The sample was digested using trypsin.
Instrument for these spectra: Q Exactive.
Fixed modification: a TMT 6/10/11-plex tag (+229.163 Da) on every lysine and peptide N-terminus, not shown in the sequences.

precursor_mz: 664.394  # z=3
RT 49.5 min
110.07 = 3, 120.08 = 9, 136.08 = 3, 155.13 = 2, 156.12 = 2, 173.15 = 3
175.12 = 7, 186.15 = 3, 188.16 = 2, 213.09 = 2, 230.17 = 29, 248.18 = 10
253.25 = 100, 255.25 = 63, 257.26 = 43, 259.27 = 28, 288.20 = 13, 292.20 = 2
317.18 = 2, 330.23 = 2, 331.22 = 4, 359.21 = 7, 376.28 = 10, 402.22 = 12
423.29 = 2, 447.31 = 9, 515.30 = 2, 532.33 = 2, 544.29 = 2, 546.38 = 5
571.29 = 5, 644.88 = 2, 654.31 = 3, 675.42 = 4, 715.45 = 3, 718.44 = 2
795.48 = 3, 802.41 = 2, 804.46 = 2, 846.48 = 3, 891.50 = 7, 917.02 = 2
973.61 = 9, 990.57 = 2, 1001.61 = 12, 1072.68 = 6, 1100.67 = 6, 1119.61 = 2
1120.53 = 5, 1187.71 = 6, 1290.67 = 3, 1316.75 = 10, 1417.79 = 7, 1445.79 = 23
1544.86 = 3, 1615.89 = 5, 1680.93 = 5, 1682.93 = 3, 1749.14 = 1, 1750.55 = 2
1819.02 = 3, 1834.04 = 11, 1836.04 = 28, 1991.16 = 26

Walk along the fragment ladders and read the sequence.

The precursor is at m/z 664.394, its charge is 3+, and its neutral mass is 1990.160 Da.

From a start of water plus a proton (19.018), the y ions read from the C-terminal end:
y1 376.28: +357.26 = K(+229.16)
y2 447.31: +71.03 = A
y3 546.38: +99.07 = V
y4 675.42: +129.04 = E
y5 804.46: +129.04 = E
y6 891.50: +87.04 = S
y7 990.57: +99.07 = V
y8 1119.61: +129.04 = E
From: last y ion; to: whole peptide (MH+); difference: 871.56 = unidentified residues

The b ions, taken from the N-terminus, build up from a proton (1.007):
b2 402.22: +401.21 = tentatively D + G, after taking off the terminal +229.16, order unknown
b3 515.30: +113.08 = L/I
b5 1001.61: +486.31 = tentatively E + K(+229.16), order unknown
b6 1100.67: +99.06 = V
b7 1187.71: +87.04 = S
b8 1316.75: +129.04 = E
b9 1445.79: +129.04 = E
b10 1544.86: +99.07 = V
b11 1615.89: +71.03 = A
Gap from the last b ion to MH+ - H2O: 357.27 = K(+229.16)

Across the two ladders, b 515.30 to the complement of y 1119.61: 357.26 = K(+229.16)

So far the sequence reads [gap 401.21]LKEVSEEVAK, with masses in place of the unread parts. Each L may be isoleucine.

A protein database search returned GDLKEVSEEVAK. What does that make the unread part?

[TMT6plex]-GD accounts for the 401.21 gap (calc. 401.211).
The peptide's calculated mass is 1990.156 Da.

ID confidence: almost certain, 99%
Fragment annotation: 230.17 [tag ion]; 1991.16 [prec]; 1445.79 [b9]; 1001.61 [b5]; 402.22 [b2]; 376.28 [y1]; 1316.75 [b8]; 447.31 [y2]; 973.61 [a5]; 891.50 [y6]; 1417.79 [a9]; 1072.68 [a6]; 1100.67 [b6]; 1187.71 [b7]; 1615.89 [b11]; 546.38 [y3]; 675.42 [y4]; 1544.86 [b10]; 795.48 [y10++]; 515.30 [b3]; 990.57 [y7]; 804.46 [y5]; 1119.61 [y8]